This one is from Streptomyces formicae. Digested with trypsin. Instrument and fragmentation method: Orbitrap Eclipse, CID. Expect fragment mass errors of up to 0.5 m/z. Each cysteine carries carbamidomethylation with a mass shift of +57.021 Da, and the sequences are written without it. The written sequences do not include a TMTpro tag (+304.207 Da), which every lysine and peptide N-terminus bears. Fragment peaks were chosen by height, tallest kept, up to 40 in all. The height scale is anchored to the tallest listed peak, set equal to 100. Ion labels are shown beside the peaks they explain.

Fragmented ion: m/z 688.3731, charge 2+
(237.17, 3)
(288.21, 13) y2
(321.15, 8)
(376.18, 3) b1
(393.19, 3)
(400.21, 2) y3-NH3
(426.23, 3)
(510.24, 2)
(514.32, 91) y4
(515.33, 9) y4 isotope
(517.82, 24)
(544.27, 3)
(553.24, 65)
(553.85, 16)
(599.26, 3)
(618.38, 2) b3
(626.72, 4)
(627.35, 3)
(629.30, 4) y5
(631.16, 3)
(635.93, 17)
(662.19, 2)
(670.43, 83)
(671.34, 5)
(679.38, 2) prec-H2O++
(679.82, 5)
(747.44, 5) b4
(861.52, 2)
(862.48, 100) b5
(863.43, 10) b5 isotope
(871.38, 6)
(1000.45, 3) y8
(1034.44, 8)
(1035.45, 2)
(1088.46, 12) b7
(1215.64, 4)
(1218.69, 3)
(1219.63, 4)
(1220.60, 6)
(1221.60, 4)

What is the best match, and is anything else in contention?
ALEEDPELR
Match probability: 99%
Could also be: none close